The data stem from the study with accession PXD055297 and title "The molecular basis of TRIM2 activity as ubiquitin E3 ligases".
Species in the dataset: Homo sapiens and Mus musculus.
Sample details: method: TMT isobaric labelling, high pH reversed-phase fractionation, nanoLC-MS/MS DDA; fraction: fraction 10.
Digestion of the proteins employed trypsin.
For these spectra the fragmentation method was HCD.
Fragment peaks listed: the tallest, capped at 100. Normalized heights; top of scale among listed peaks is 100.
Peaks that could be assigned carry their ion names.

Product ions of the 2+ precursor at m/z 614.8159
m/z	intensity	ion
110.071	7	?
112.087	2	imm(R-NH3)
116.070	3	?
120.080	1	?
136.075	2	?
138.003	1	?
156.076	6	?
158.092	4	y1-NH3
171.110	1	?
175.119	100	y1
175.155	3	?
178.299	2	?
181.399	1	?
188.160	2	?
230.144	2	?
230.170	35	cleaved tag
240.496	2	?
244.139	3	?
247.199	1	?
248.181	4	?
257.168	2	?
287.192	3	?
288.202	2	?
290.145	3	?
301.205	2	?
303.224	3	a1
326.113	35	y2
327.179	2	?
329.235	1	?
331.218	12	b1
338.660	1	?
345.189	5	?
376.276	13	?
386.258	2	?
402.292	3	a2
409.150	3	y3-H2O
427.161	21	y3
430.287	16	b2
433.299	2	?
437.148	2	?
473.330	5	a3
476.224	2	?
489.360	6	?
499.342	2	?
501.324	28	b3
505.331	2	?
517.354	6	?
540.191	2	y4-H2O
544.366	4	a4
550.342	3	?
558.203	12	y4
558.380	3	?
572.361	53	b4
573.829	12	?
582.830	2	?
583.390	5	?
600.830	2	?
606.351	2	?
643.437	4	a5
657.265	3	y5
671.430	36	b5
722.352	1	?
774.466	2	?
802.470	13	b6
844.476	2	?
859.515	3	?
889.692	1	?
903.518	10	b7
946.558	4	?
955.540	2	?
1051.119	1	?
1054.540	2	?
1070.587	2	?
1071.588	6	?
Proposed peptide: [TMT6plex]-TVAAVMTC[Trioxidation]R
Confidence: 90%
Other possibilities: none in contention
PTMs: a TMT 6/10/11-plex tag on the N-terminus and trioxidation on C8; Elemental formula: C46[13C]4H90N13[15N]O17S2; Precursor mass error: +1.5 ppm; Explained intensity: 72%; Cleavages seen: 8 of 8; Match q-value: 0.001; Source protein: ER membrane protein complex subunit 1 (Emc1, Q8C7X2); Protein positions: 332-340; Order taken from the database: none